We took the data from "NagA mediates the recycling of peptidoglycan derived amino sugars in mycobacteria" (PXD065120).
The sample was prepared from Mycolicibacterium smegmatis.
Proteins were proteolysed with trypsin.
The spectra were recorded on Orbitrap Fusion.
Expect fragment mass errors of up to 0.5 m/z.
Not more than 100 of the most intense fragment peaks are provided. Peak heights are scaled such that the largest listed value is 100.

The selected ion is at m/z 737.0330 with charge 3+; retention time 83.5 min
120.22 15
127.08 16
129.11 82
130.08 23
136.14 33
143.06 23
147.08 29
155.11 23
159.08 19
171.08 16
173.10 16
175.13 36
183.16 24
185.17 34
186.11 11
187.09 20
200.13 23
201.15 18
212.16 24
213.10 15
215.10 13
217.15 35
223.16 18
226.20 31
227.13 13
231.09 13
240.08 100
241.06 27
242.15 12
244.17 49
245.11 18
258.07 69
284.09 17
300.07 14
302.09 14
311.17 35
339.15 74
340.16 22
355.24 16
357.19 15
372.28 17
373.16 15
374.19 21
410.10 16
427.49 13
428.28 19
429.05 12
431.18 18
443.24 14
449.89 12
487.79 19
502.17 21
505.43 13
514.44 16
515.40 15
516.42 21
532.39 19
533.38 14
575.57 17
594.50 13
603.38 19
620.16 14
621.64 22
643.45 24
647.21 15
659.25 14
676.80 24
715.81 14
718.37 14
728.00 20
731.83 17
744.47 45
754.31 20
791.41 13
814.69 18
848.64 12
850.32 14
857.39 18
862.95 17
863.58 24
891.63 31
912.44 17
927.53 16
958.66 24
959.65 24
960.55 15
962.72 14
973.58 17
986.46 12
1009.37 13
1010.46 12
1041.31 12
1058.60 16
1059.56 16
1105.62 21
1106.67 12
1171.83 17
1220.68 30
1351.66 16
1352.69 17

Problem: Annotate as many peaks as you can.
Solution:
147.08  y1 +K
244.17  y2 +P
372.28  y3 +K
443.24  y4 +A
514.44  y5 +A
643.45  y6 +E
744.47  y7 +T
857.39  y8 +L
958.66  y9 +T
1105.62  y10 +F
1220.68  y11 +D
1351.66  y12 +M
814.69  y14++ +FE
862.95  y15++ +P
891.63  y16++ +G
258.07  b2 +EQ
357.19  b3 +V
428.28  b4 +A
1352.69  b12
848.64  b15++ +LTE
129.11  y1-H2O
226.20  y2-H2O
355.24  y3-NH3
240.08  b2-H2O
339.15  b3-H2O
676.80  b12++ or y12++
120.22  immonium F
1106.67  y10 isotope

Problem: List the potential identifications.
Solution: EQVAGPFEMDFTLTEAAKPK, 0.99

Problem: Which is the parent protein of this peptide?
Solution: Formyltetrahydrofolate deformylase (purU, I7FIK2), residues 130 to 149.

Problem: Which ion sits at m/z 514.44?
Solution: It is y5 at m/z 514.44: the last 5 residues (AAKPK), charge 1+.

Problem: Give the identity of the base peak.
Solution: The identity of the m/z 240.08 peak is b2-H2O: the first 2 residues (EQ), charge 1+ after loss of water.

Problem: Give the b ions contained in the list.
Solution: b2, b3, b4, b12 and b15.